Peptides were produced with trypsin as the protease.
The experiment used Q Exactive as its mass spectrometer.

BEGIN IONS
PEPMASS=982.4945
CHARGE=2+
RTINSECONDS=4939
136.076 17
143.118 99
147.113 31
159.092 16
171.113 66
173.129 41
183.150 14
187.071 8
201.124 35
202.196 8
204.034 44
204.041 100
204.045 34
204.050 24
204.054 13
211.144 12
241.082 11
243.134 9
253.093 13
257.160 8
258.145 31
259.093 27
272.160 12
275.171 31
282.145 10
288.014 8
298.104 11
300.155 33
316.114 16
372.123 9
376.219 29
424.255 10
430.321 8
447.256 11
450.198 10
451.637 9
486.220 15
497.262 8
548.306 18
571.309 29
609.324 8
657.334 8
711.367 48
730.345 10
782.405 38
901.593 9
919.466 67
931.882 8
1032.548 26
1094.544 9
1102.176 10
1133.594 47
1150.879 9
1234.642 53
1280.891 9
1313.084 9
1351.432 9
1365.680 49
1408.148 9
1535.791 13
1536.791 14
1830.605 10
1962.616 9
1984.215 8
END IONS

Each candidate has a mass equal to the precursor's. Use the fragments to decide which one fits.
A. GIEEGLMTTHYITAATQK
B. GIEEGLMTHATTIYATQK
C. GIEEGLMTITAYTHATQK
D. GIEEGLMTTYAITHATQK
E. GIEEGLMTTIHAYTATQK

E. Matches (b and y ions) = 13 for A, 12 for B, 13 for C, 13 for D and 17 for E.

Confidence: confident
Peak identities:
136.076 Imm-Y
143.118 a2
147.113 y1
171.113 b2
187.071 internal-EG
241.082 internal-EE-H2O
243.134 internal-IE
257.160 y2-H2O
258.145 y2-NH3
259.093 internal-EE
272.160 a3
275.171 y2
282.145 b3-H2O
298.104 internal-EEG-H2O
300.155 b3
316.114 internal-EEG
376.219 y3
447.256 y4
486.220 b5
548.306 y5
711.367 y6
730.345 b7
782.405 y7
919.466 y8
1032.548 y9
1133.594 y10
1234.642 y11
1365.680 y12
1535.791 y14
1536.791 y14 iso1